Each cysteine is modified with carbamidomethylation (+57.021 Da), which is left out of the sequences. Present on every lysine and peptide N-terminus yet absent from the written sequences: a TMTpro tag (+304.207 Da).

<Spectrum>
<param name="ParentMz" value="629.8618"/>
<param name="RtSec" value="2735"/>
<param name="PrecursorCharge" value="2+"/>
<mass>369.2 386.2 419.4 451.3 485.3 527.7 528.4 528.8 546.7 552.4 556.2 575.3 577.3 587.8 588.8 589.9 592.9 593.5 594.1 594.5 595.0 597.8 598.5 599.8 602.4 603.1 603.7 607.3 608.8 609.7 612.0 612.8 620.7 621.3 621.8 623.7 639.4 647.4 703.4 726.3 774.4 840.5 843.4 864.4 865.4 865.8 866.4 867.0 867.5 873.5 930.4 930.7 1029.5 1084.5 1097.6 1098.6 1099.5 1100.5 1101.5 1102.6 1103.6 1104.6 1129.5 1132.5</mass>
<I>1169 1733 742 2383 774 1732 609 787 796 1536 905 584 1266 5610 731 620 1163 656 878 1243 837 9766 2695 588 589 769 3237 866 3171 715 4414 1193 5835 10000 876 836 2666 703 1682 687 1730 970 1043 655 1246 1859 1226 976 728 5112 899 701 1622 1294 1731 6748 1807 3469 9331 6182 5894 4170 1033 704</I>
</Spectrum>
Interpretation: NNGIAVGPGR 99%
PTMs: only the fixed ones
Calculated mass: 1257.7114 Da
Mass error: -1.9 ppm
Intensity explained: 20%
Bond coverage: 7 of 9
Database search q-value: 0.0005
Organism: Streptomyces formicae
Precursor neutral mass: 1257.709 Da
Order not fixed by the main ion series: G3-I4, P8-G9
Annotated peaks: 621.3 [precursor-H2O++], 873.5 [b6], 386.2 [y4], 774.4 [b5], 703.4 [b4], 1084.5 [b9], 369.2 [y4-NH3], 840.5 [y9], 556.2 [y6], 930.4 [b7], 485.3 [y5], 419.4 [b1], 726.3 [y8]

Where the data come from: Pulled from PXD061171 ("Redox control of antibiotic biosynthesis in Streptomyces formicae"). The sample originates from Streptomyces formicae. Recorded for this sample: material: whole-cell biomass; medium: SFM agar; time: 5 days growth. Digested with trypsin. Fragmentation was carried out by CID, with Orbitrap Eclipse as the instrument. MS2 resolution: low (0.5 m/z tolerance).